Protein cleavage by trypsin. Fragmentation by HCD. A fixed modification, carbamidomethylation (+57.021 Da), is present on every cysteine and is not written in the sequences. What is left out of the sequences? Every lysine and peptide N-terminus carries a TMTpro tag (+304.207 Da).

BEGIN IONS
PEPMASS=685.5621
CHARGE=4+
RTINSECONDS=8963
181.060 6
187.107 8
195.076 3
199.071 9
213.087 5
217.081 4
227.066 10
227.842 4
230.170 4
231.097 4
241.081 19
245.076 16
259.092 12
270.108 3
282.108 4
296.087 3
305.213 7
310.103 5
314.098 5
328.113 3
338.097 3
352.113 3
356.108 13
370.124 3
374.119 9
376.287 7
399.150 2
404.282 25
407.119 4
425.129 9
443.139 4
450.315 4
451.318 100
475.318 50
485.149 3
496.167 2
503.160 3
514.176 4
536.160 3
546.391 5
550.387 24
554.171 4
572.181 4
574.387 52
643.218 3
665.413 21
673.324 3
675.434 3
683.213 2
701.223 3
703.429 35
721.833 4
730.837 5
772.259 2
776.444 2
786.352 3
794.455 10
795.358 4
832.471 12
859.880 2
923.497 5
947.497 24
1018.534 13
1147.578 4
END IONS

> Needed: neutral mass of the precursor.
From (m/z − 1.00728) × 4 we get 2738.219 Da.

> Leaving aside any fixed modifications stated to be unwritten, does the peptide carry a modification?
Yes - phosphorylation on S9.

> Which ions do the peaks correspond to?
451.318: y1 +K | 550.387: y2 +V | 665.413: y3 +D | 794.455: y4 +E | 923.497: y5 +E | 404.282: b1 +V | 475.318: b2 +A | 574.387: b3 +V | 703.429: b4 +E | 832.471: b5 +E | 947.497: b6 +D | 1018.534: b7 +A | 1147.578: b8 +E | 776.444: y4-H2O | 376.287: a1 | 546.391: a3 | 675.434: a4 | 217.081: internal ED-CO | 227.066: internal ED-H2O | 231.097: internal EE-CO | 241.081: internal EE-H2O | 245.076: internal ED | 259.092: internal EE | 356.108: internal EED-H2O | 374.119: internal EED | 503.160: internal EDEE | 305.213: intact tag

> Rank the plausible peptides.
VAVEEDAES[+79.9663]EDEEEEDVK
Assignment confidence: firm, 99%
Other possibilities: n/a

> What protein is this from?
Nucleophosmin (NPM1, P06748), residues 117 to 134.

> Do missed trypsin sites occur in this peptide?
Zero missed sites.

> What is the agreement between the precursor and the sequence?
Taking 685.5621 as the calculated m/z, the error equals 0.0 ppm.

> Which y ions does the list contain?
y1, y2, y3, y4 and y5.